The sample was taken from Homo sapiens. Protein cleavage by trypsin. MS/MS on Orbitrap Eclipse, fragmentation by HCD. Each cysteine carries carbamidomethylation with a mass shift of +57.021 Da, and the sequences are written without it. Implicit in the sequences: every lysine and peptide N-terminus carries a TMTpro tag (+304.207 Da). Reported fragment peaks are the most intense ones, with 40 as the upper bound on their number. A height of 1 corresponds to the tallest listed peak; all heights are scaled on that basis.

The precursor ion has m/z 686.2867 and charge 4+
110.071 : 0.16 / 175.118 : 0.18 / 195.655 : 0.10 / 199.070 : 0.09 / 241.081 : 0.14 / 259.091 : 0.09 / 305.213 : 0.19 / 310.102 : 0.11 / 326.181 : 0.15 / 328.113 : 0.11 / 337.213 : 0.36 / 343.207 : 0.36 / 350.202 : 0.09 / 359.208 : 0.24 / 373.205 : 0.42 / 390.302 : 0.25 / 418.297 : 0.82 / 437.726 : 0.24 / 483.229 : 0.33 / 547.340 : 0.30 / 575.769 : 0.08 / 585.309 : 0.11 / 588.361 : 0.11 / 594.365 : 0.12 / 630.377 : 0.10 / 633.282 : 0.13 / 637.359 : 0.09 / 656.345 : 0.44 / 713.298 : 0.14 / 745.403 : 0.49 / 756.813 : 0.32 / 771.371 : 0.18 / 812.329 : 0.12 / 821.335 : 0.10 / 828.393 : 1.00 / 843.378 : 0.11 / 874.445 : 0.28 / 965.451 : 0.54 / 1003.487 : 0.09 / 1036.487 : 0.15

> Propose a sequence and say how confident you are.
IET[Phospho]DEEESCDNAHGDANQPAR
Posterior probability: 99%

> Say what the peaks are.
110.071 imm H; 175.118 y1; 241.081 int EE-18; 259.091 int EE; 305.213 intact tag; 326.181 y3-17; 343.207 y3; 390.302 a1; 418.297 b1; 483.229 y9^2; 547.340 b2; 575.769 y11^2; 585.309 y5; 630.377 b3-98; 633.282 y12^2; 656.345 y6; 713.298 y13^2; 745.403 b4-98; 756.813 y14^2; 771.371 y7; 812.329 y15-18^2; 821.335 y15^2; 828.393 y8; 843.378 b4; 874.445 b5-98; 965.451 y9; 1003.487 b6-98; 1036.487 y10

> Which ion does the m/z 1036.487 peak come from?
At m/z 1036.487: y10, corresponding to the last 10 residues (AHGDANQPAR), charge 1+.

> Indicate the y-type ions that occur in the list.
y1, y3, y5, y6, y7, y8, y9, y10, y11, y12, y13, y14 and y15.